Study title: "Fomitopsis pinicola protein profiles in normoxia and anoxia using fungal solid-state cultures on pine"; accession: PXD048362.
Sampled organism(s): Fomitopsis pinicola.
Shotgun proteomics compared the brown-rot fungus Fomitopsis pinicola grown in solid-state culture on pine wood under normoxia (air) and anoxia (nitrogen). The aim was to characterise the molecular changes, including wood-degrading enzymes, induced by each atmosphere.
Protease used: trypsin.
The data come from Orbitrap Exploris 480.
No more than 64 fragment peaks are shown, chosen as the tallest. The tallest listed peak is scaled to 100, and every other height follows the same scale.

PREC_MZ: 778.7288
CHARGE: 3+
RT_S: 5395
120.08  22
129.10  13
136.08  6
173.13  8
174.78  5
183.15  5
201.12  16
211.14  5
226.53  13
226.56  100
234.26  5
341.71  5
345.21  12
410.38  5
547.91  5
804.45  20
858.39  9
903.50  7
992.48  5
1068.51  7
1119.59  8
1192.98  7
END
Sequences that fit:
1) DLQEDKEPLFDTVDTVSAALK, 90%
PTMs: none | Elemental formula: C102H164N24O38 | Precursor error: +0.3 ppm | Intensity explained: 39% | Cleavages seen: 6 of 20 | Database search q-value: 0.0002 | Residues the ladder does not order: D1-E7, P8-L9, D11-T12, T15-K21
Interpreted peaks: 120.08 -> imm(F), 129.10 -> y1-H2O+, 201.12 -> a2+, 345.21 -> y7++, 804.45 -> y8+, 858.39 -> b7+, 903.50 -> y9+, 1068.51 -> b9+, 1119.59 -> y11+